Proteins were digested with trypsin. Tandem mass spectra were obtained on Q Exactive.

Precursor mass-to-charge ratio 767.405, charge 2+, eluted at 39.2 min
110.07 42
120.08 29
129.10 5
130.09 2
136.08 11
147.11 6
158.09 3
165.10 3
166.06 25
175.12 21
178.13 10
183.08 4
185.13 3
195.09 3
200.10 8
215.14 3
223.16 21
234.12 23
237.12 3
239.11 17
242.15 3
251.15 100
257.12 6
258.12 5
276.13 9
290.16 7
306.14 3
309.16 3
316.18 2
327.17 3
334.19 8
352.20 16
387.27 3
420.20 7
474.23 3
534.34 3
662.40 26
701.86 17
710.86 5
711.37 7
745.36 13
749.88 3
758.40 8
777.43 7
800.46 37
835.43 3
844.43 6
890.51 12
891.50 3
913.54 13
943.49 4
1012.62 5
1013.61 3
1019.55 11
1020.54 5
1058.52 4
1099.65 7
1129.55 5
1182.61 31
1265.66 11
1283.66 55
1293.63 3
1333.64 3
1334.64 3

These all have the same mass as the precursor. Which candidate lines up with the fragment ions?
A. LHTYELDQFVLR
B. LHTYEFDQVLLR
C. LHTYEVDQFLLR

A, which is LHTYELDQFVLR.

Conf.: high
Explained peaks:
imm(H) 110.07
imm(F) 120.08
imm(Y) 136.08
y1-17 158.09
y1 175.12
a2 223.16
int. HT 239.11
b2 251.15
int. QF 276.13
b3-18 334.19
b3 352.20
y3 387.27
y4 534.34
y5 662.40
y11-18^2 701.86
y11^2 710.86
y11^2 M+1 711.37
precursor-18^2 758.40
y6 777.43
y7 890.51
y8 1019.55
y9 1182.61
y10-18 1265.66
y10 1283.66